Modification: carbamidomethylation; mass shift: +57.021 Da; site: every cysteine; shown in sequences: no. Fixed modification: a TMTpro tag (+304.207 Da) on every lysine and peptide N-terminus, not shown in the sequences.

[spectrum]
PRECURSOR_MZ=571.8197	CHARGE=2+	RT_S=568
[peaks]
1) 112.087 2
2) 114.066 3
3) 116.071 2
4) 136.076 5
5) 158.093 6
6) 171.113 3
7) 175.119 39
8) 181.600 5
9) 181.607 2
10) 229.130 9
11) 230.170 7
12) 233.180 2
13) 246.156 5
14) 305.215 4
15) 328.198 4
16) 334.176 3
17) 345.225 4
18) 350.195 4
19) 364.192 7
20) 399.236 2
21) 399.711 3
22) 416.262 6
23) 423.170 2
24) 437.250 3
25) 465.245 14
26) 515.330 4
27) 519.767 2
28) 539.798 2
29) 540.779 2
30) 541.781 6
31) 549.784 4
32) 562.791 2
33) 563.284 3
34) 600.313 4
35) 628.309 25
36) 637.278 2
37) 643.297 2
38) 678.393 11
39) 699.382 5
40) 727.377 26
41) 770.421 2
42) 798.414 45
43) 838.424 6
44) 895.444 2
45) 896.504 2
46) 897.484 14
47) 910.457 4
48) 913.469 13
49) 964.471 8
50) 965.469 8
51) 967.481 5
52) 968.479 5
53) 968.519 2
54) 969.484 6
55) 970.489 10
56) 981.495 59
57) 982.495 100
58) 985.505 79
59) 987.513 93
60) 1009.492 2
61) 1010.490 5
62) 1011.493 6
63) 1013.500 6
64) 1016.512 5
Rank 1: CYVAVAR
Probability correct: 99%
Formula: C44[13C]7H84N12[15N]2O13S | Theoretical neutral mass: 1141.6239 Da | Error: +0.9 ppm | Share of listed intensity explained: 33% | Bonds covered: 6 of 6 | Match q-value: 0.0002 | Measured neutral mass: 1141.625 Da | Order not fixed by the main ion series: none
Assignments: 112.087 immonium R-17; 136.076 immonium Y; 158.093 y1-17; 175.119 y1; 229.130 y2-17; 246.156 y2; 305.215 cleaved tag; 328.198 y3-17; 334.176 int YVA; 345.225 y3; 399.236 y4-17; 416.262 y4; 437.250 a1; 465.245 b1; 515.330 y5; 600.313 a2; 628.309 b2; 678.393 y6; 699.382 a3; 727.377 b3; 770.421 a4; 798.414 b4; 897.484 b5; 968.519 b6

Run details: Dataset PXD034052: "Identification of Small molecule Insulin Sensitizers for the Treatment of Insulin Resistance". Sample organism: Mus musculus. Recorded for this sample: multiplex: pooled TMTpro-16plex channels of mixed experimental conditions. Protease used: trypsin. Note that the data were acquired on Orbitrap Eclipse with HCD fragmentation.